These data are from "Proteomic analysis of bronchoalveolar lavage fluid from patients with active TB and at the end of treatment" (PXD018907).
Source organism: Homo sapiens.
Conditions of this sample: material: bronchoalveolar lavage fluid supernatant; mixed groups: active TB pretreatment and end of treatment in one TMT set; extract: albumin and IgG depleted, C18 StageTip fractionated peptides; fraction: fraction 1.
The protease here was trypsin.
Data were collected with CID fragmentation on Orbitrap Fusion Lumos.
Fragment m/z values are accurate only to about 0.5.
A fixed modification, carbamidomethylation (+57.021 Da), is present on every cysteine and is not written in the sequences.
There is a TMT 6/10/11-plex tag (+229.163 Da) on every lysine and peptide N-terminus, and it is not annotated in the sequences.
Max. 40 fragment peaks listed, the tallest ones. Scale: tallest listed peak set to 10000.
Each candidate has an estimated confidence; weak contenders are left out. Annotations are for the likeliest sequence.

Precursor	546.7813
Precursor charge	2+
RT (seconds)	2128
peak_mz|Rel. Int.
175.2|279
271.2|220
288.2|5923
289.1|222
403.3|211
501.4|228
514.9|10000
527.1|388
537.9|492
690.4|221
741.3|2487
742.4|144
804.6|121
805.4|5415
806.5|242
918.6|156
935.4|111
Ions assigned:
288.2 y2
805.4 b5
537.9 precursor-H2O²⁺
175.2 y1
806.5 b5 M+1
690.4 b4
271.2 y2-NH3
403.3 y3
918.6 b6
Possible identities:
1. M(ox)SPEDIR (confidence 98%)
Formula: C42[13C]4H78N11[15N]O16S | Calculated monoisotopic mass: 1091.5484 Da | From protein: Mesothelin (MSLN, Q13421) | Protein's organism: Homo sapiens | Residues whose order the peaks leave open: M1-E4